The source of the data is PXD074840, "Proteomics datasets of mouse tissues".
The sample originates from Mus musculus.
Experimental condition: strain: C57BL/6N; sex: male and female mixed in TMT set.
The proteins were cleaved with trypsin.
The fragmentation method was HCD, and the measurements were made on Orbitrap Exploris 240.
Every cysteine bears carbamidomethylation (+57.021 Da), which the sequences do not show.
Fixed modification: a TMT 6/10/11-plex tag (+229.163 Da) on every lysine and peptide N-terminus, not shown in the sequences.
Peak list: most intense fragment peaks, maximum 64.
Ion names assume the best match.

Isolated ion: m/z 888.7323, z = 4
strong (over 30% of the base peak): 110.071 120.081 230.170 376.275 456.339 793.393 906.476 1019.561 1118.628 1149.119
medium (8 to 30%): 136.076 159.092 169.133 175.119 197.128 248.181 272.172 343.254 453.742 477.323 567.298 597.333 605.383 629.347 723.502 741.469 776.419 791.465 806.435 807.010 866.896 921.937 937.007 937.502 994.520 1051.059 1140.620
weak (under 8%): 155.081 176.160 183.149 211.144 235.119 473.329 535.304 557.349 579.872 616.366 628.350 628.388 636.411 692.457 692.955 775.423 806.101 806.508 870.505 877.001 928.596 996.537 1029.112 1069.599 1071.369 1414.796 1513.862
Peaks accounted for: 110.071 (imm. H); 230.170 (tag ion); 1118.628 (b8); 793.393 (b5); 906.476 (b6); 1149.119 (y18++); 1019.561 (b7); 136.076 (imm. Y); 1051.059 (y16++); 169.133 (int PV-CO); 159.092 (imm. W); 994.520 (y15++); 175.119 (y1); 937.502 (y14++ iso1); 272.172 (y2); 197.128 (int PV); 567.298 (b3); 1140.620 (y18-NH3++); 937.007 (y14++); 628.350 (b9++); 1414.796 (y9); 183.149 (int LP-CO); 1513.862 (y10); 211.144 (int LP); 928.596 (y5); 235.119 (int HP)
Ranked matches: {"SYSPELIVHPVLDSSNAVEEVEKWLPR": "almost certain"}
Molecular formula: C156[13C]8H257N37[15N]2O48
Explained intensity: 58%
Backbone bonds with an ion: 14 of 26
From protein: ATP-dependent (S)-NAD(P)H-hydrate dehydratase (Naxd, Q9CZ42)
Position in protein: 114-140
Protein's organism: Mus musculus
Order not shown by the fragments: S1-S3, P4-E5, P10-V11, S14-A17, E19-E22, K23-L25